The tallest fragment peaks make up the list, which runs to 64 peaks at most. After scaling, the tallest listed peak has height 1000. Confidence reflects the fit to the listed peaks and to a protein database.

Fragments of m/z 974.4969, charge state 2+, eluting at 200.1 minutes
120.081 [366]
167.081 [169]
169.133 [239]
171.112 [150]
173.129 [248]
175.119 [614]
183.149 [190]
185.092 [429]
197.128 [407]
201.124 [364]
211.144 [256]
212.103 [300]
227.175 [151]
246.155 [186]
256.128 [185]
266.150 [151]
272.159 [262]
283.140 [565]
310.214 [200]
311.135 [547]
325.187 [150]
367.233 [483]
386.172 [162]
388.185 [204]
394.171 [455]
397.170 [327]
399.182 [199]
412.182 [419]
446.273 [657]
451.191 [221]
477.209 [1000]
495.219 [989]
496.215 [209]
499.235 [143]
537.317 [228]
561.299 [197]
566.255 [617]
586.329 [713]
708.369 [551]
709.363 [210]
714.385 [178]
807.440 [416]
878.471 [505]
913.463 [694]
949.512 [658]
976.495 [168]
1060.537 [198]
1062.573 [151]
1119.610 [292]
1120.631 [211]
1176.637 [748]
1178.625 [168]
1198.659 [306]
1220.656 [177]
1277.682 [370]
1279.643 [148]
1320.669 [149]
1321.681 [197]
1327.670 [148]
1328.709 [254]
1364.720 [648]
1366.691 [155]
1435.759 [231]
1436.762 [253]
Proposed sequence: [Gln->pyro-Glu]-QAGATTASTGGLAAVFDTVAR
Confidence: 0.99
PTMs: cyclisation to pyroglutamate on the N-terminus | Mass error: +4.9 ppm | Bonds covered: 15 of 20 | Taxon: Homo sapiens | Precursor neutral mass: 1946.979 Da | Stretches of unproven order: Q1-A4, G11-L12, T18-V19
Fragment matches:
120.081 [366] (immonium F)
167.081 [169] (none)
169.133 [239] (none)
171.112 [150] (internal-GL)
173.129 [248] (internal-TV-CO)
175.119 [614] (y1)
183.149 [190] (none)
185.092 [429] (none)
197.128 [407] (none)
201.124 [364] (internal-TV)
211.144 [256] (none)
212.103 [300] (a3)
227.175 [151] (none)
246.155 [186] (y2)
256.128 [185] (none)
266.150 [151] (none)
272.159 [262] (internal-TVA)
283.140 [565] (a4)
310.214 [200] (none)
311.135 [547] (b4)
325.187 [150] (none)
367.233 [483] (none)
386.172 [162] (none)
388.185 [204] (none)
394.171 [455] (b5-H2O)
397.170 [327] (none)
399.182 [199] (none)
412.182 [419] (b5)
446.273 [657] (y4)
451.191 [221] (none)
477.209 [1000] (none)
495.219 [989] (b6-H2O)
496.215 [209] (none)
499.235 [143] (none)
537.317 [228] (none)
561.299 [197] (y5)
566.255 [617] (b7-H2O)
586.329 [713] (none)
708.369 [551] (y6)
709.363 [210] (none)
714.385 [178] (none)
807.440 [416] (y7)
878.471 [505] (y8)
913.463 [694] (none)
949.512 [658] (y9)
976.495 [168] (none)
1060.537 [198] (none)
1062.573 [151] (none)
1119.610 [292] (y11)
1120.631 [211] (none)
1176.637 [748] (y12)
1178.625 [168] (none)
1198.659 [306] (none)
1220.656 [177] (none)
1277.682 [370] (y13)
1279.643 [148] (none)
1320.669 [149] (none)
1321.681 [197] (none)
1327.670 [148] (none)
1328.709 [254] (none)
1364.720 [648] (y14)
1366.691 [155] (none)
1435.759 [231] (y15)
1436.762 [253] (y15+i)

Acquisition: The biological source of the sample is Homo sapiens. Experimental condition: material: breast tumour tissue (FFPE) spiked with super-SILAC mix. Digestion: trypsin. The spectra were recorded with HCD fragmentation.